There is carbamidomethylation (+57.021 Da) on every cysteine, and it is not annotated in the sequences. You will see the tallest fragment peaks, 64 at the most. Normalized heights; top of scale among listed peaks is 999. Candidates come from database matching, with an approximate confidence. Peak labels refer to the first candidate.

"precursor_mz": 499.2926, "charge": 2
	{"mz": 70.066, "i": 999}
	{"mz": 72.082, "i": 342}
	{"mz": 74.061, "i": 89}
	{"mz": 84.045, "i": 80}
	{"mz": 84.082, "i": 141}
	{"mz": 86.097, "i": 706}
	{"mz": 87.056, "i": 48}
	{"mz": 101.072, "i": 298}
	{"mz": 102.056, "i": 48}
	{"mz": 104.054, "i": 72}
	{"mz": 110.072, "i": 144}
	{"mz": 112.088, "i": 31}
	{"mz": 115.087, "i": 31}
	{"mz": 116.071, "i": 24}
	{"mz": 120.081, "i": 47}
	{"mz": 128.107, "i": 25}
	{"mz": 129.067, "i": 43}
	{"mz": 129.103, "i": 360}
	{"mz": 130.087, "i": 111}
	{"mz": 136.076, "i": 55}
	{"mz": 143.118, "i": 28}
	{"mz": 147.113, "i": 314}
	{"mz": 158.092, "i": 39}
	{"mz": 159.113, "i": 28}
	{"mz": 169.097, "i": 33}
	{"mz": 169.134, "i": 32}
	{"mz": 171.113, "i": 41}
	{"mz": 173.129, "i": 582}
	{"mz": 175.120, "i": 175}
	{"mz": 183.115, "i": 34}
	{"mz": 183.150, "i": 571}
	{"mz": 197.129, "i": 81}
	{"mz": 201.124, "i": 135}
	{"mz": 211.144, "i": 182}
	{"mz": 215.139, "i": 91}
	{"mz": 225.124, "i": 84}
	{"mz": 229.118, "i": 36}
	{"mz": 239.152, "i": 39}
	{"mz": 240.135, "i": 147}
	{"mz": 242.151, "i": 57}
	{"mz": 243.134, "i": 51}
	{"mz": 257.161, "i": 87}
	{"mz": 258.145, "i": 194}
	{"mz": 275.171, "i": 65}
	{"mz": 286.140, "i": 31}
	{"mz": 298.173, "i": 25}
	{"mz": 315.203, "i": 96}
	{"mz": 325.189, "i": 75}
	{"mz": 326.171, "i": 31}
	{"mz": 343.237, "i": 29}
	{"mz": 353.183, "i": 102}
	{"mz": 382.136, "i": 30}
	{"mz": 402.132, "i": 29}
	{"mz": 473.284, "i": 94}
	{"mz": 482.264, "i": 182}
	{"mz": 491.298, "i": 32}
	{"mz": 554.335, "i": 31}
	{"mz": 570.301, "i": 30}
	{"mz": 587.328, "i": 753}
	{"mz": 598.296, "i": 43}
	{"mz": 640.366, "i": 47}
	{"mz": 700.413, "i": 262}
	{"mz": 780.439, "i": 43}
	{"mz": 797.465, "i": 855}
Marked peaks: 175.120: y1 +R, 473.284: y4 +AQV, 587.328: y5 +N, 700.413: y6 +I, 797.465: y7 +P, 201.124: b2 +SI, 298.173: b3 +P, 158.092: y1-NH3, 257.161: y2-NH3, 570.301: y5-NH3, 780.439: y7-NH3, 183.115: b2-H2O, 173.129: a2, 183.150: internal IP-CO, 211.144: internal IP, 325.189: internal PIN, 70.066: immonium P, 72.082: immonium V, 84.045: immonium Q-NH3, 86.097: immonium L/I, 87.056: immonium N, 101.072: immonium Q, 112.088: immonium R-NH3
Putative IDs:
1. SIPINAQVR | 99%
Monoisotopic mass: 996.5716 Da; Mass error: -1.0 ppm; Share of listed intensity explained: 67%; Protein: NAD-specific glutamate dehydrogenase (gdhB2, A0ABY3Z564); Protein's organism: Streptomyces rimosus; Observed mass: 996.571 Da; Residues the ladder does not order: S1-I2, A6-V8

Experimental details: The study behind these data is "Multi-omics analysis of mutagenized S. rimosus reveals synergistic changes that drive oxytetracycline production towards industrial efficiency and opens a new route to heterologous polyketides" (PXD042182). Biological source: Streptomyces rimosus subsp. rimosus. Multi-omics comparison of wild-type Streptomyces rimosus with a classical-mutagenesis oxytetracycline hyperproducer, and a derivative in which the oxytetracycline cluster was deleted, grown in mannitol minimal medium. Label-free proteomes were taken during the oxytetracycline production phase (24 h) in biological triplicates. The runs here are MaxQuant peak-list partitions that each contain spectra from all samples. The sample: material: cells. Proteins were cut into peptides with trypsin. Note that the instrument was Q Exactive HF. Fragment peaks have been charge-reduced to 1+ wherever their charge could be determined.